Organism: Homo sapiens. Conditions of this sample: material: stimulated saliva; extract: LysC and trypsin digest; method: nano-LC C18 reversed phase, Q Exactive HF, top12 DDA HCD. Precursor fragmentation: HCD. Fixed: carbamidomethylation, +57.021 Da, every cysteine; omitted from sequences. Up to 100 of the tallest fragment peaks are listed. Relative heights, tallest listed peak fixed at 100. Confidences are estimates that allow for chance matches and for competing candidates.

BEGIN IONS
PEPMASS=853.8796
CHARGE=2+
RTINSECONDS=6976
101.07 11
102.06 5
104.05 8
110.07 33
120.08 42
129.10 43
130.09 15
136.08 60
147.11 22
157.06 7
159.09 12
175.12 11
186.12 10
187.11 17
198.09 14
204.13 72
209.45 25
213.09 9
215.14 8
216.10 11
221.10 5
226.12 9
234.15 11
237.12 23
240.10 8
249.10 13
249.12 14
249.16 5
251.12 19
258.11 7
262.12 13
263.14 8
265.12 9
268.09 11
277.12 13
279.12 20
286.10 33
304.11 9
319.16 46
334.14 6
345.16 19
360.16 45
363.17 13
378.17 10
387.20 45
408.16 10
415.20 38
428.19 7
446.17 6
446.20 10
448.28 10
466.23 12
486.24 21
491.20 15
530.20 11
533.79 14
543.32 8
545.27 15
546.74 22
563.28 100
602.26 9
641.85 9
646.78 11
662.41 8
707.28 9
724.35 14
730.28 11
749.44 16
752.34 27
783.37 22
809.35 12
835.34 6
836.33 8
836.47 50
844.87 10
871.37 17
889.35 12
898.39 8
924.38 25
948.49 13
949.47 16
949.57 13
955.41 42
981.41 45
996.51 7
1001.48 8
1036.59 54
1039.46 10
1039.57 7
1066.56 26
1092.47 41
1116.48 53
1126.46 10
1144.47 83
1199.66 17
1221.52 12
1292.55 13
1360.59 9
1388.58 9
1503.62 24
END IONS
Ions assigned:
m/z 101.07: Imm-Q
m/z 102.06: Imm-E
m/z 110.07: Imm-H
m/z 120.08: Imm-F
m/z 129.10: y1-H2O
m/z 130.09: y1-NH3
m/z 136.08: Imm-Y
m/z 147.11: y1
m/z 186.12: y2-H2O
m/z 187.11: y2-NH3
m/z 204.13: y2
m/z 319.16: y3
m/z 360.16: int PFD
m/z 387.20: a4
m/z 415.20: b4
m/z 466.23: y4
m/z 486.24: b5
m/z 545.27: y5-H2O
m/z 546.74: y10²⁺
m/z 563.28: y5
m/z 602.26: y11-H2O²⁺
m/z 646.78: y12²⁺
m/z 752.34: b7
m/z 783.37: y7
m/z 809.35: b8
m/z 844.87: precursor-H2O²⁺
m/z 898.39: y8
m/z 924.38: b9
m/z 955.41: y9
m/z 981.41: b10
m/z 1092.47: y10
m/z 1116.48: a11
m/z 1126.46: b11-H2O
m/z 1144.47: b11
m/z 1221.52: y11
m/z 1292.55: y12
m/z 1360.59: a13
m/z 1388.58: b13
m/z 1503.62: b14
Shortlist: {"(-17.03)-QFGVAEHGDGYPFDGK": "confident"}
PTMs: cyclisation to pyroglutamate on the N-terminus | Chemical formula: C78H103N19O25 | Bonds covered: 12 of 15 | Protein match: Matrix metalloproteinase-9 (MMP9, P14780) | Organism: Homo sapiens | Residues the ladder does not order: Q1-V4